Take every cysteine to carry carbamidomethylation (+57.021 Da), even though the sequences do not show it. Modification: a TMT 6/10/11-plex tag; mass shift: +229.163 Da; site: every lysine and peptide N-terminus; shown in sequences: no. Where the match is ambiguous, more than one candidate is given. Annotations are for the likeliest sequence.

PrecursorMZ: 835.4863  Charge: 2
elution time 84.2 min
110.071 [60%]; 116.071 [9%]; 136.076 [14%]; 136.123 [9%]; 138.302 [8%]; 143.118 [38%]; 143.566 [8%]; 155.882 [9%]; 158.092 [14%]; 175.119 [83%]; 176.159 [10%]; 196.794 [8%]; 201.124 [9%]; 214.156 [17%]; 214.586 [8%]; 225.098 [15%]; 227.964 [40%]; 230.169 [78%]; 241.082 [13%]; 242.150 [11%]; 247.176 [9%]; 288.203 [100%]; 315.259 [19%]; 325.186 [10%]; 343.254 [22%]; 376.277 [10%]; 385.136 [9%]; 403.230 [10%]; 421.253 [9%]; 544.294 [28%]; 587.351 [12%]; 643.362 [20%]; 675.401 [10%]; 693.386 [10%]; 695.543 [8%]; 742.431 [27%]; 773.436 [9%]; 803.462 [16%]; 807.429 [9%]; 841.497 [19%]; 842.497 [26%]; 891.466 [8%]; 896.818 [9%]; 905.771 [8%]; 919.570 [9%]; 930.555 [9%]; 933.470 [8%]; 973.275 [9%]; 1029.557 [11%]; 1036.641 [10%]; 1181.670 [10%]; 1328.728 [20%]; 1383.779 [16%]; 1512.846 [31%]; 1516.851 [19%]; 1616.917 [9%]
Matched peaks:
m/z 175.119: y_1
m/z 288.203: y_2
m/z 403.230: y_3
m/z 587.351: y_5
m/z 1383.779: y_12
m/z 544.294: b_3
m/z 643.362: b_4
m/z 742.431: b_5
m/z 841.497: b_6
m/z 158.092: y_1-NH3
m/z 230.169: tag ion
Hits:
* GQEVVVLELADIR (0.99)
Mods: only the fixed ones; Error: -2.0 ppm; Neutral mass: 1668.958 Da; Order not fixed by the main ion series: Q2-E3, L7-E8, L9-A10

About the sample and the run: The sample under study is from Drosophila melanogaster. Recorded for this sample: material: embryos; time: 18-24 h after egg laying; extract: anti-HA immunoprecipitation; mixed conditions: BRWD3-HA IP and Oregon-R control IP, 3 replicates each. Enzymatic digestion was performed using trypsin. Precursors were fragmented using HCD; instrument: Orbitrap Fusion.